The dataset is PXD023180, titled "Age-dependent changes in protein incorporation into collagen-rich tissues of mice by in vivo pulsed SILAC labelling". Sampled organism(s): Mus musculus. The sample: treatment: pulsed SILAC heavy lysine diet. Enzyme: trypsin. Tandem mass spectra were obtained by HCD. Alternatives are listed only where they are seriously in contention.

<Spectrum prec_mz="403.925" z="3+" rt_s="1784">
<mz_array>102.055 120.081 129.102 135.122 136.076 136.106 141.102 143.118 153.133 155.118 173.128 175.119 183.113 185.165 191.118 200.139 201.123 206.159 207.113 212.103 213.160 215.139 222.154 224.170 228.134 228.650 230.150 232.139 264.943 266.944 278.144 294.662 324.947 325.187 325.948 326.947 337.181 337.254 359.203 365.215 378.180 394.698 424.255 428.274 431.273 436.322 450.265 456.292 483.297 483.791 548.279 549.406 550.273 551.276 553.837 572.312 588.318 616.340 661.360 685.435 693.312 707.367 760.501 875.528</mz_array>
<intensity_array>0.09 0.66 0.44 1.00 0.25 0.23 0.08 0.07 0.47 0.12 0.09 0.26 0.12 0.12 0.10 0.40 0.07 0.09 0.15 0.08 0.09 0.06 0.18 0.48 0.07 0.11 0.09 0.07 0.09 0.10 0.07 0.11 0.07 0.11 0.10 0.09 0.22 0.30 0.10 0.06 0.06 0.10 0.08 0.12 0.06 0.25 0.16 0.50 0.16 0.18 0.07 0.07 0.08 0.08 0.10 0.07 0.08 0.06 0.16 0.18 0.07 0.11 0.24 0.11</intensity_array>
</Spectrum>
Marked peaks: y1 +K(+6) 153.133, y2 +A 224.170, y3 +I 337.254, y4 +V 436.322, y5 +I 549.406, y7 +PN 760.501, y8 +D 875.528, b2 +LS 201.123, b4 +K(+6)D 450.265, b6 +PN 661.360, y1-H2O 135.122, y1-NH3 136.106, y2-H2O 206.159, b2-H2O 183.113, a2 173.128, int. PNI 325.187, int. SK(+6)D 337.181, int. PNIV 424.255
Top candidate: LSK(+6)DPNIVIAK(+6) - 99%
Modified residues: a heavy SILAC label on K3 and a heavy SILAC label on K11; Elemental formula: C42[13C]12H96N14O16; Monoisotopic mass: 1208.7531 Da; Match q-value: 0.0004; Source protein: Protein disulfide-isomerase A3 (Pdia3, P27773); Taxon: Mus musculus; Measured neutral mass: 1208.753 Da